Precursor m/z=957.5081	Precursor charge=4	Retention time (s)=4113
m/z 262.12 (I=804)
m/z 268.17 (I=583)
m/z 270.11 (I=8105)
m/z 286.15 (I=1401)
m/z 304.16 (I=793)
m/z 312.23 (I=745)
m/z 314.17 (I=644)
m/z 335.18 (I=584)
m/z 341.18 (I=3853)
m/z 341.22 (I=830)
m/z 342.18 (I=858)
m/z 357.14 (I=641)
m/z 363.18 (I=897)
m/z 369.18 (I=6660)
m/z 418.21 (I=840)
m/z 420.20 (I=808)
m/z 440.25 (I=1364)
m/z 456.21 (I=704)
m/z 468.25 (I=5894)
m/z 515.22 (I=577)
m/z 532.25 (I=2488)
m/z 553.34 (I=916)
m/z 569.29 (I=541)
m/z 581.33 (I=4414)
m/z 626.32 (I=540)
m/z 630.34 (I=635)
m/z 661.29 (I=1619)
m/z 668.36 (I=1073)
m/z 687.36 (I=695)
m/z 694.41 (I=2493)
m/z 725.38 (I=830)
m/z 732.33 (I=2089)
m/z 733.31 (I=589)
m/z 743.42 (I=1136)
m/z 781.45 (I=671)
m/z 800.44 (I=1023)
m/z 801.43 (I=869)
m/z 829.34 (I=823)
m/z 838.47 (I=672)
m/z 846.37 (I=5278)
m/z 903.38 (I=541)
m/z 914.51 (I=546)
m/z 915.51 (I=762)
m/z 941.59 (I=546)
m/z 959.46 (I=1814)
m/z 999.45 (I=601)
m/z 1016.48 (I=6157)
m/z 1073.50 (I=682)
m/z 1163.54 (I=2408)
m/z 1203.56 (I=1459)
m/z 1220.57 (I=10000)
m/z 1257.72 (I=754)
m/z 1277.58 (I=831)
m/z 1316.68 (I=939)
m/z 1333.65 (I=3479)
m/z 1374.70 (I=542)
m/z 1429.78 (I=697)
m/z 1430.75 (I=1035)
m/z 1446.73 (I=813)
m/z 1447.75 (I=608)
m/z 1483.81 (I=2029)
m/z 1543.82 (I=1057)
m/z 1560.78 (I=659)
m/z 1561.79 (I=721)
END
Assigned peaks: 262.12 [int GFG], 268.17 [int PVA], 270.11 [int PGD], 286.15 [y(2)-H2O], 304.16 [y(2)], 312.23 [int VVI], 314.17 [int DVV], 341.22 [int LNL], 342.18 [int NLN], 357.14 [int SPGD], 363.18 [int PAGH], 369.18 [int PGDV], 418.21 [y(3)], 468.25 [int PGDVV], 515.22 [y(4)-NH3], 532.25 [y(4)], 553.34 [int PVAITA], 581.33 [int PGDVVI], 626.32 [b(6)], 661.29 [y(5)], 725.38 [b(7)], 732.33 [y(6)], 829.34 [y(7)-NH3], 838.47 [b(8)], 846.37 [y(7)], 959.46 [y(8)], 999.45 [y(9)-NH3], 1016.48 [y(9)], 1163.54 [y(10)], 1220.57 [y(11)], 1333.65 [y(12)], 1446.73 [y(13)], 1560.78 [y(14)], 1561.79 [y(14) isotope]
Peptide call: (+57.02)-LSPGDVVIIPAGHPVAITASSNLNLLGFGINAENNER (20%); alternatively LSPGDVVIIPAGH(+57.02)PVAITASSNLNLLGFGINAENNER (10%); alternatively LSPGD(+57.02)VVIIPAGHPVAITASSNLNLLGFGINAENNER (5%)
The fragments leave the site open.
Measured neutral mass: 3826.003 Da

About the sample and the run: Protein cleavage by trypsin. Which fragmentation method? HCD.